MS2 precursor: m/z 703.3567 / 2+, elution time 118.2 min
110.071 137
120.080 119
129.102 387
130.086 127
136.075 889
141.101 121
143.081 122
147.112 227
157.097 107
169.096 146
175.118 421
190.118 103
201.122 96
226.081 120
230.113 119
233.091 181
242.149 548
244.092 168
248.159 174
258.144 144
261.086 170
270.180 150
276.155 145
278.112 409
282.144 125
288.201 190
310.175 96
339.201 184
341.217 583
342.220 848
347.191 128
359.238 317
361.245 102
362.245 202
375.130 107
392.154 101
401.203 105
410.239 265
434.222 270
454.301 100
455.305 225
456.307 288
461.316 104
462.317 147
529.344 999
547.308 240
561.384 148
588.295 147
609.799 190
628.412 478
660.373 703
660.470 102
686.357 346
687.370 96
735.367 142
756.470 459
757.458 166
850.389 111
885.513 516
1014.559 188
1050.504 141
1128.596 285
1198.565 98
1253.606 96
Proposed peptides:
  YNNEEQVGLAIR (prob. 0.99)
Modified residues: none; Elemental formula: C60H96N18O21; Calculated monoisotopic mass: 1404.6997 Da; Precursor mass error: -0.6 ppm; Intensity explained: 49%; Bond coverage: 9 of 11; Measured neutral mass: 1404.699 Da
Assignments:
129.10: internal-VG-CO
136.08: Y immonium
157.10: internal-VG
175.12: y1
226.08: internal-NE-H2O
242.15: internal-GLA
244.09: internal-NE
261.09: b2-NH3
270.18: internal-VGL
278.11: b2
288.20: y2
341.22: internal-VGLA
359.24: y3
375.13: b3-NH3
392.15: b3
529.34: y5
628.41: y6
756.47: y7
885.51: y8
1014.56: y9
1128.60: y10

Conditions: The sample analysed here came from Homo sapiens. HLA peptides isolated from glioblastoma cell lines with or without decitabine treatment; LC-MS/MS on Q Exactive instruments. The sample: material: glioblastoma cell line cells. Fragmentation = HCD.